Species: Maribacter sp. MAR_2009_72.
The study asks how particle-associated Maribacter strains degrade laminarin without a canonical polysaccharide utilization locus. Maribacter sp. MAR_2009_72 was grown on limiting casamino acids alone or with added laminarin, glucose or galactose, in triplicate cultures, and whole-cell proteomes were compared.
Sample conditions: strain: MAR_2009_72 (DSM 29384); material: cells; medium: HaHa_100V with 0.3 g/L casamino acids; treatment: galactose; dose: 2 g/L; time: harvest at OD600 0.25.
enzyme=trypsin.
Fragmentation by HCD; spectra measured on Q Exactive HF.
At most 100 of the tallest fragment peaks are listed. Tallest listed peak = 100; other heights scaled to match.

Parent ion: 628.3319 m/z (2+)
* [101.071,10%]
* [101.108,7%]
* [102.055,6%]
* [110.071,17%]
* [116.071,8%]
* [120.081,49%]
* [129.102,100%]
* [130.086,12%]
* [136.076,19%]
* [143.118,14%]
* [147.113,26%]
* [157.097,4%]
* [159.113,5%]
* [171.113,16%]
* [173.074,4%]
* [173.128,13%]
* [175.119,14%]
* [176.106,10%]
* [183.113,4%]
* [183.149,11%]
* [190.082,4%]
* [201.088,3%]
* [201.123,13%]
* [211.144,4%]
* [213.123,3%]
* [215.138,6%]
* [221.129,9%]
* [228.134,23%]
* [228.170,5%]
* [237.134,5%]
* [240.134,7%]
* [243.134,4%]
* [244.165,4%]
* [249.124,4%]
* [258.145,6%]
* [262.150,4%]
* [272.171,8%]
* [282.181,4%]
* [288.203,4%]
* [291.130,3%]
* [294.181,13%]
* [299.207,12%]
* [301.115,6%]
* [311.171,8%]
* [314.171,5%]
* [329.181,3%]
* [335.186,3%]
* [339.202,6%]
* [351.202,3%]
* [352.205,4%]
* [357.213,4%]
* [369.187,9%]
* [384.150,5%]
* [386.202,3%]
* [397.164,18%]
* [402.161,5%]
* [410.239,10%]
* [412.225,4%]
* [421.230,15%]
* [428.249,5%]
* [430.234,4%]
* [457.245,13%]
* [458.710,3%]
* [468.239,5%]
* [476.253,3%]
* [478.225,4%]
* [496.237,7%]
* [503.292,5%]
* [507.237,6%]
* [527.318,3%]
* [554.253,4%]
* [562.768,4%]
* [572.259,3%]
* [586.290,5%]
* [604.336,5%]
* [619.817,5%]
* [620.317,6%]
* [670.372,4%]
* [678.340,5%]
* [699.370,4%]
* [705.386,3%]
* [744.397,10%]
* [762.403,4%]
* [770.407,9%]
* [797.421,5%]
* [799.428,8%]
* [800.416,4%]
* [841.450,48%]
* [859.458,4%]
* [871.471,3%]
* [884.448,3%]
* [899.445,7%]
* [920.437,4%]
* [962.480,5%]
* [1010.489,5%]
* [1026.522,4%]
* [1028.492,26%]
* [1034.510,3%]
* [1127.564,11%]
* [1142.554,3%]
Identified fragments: y1 at 147.113, y2 at 294.181, y3 at 457.245, y4 at 586.290, y5 at 699.370, y6 at 770.407, y7 at 899.445, y8 at 1028.492, y9 at 1127.564, b2 at 228.170, b3 at 357.213, b6 at 670.372, b8 at 962.480, y1-18 at 129.102, y1-17 at 130.086, y8-18 at 1010.489, b2-17 at 211.144, b3-18 at 339.202, b4-18 at 468.239, a1 at 101.108, precursor-17(2+) at 619.817, int(EAL) at 314.171, Imm-E at 102.055, Imm-F at 120.081, Imm-Y at 136.076, precursor-17(2+) 13C at 620.317
Sequences that fit:
1. KVEEALEYFK: 99%
Chemical formula: C59H90N12O18
Error: -0.3 ppm
Matched intensity: 41%
Bond coverage: 9 of 9
Precursor neutral mass: 1254.649 Da
Residues the ladder does not order: none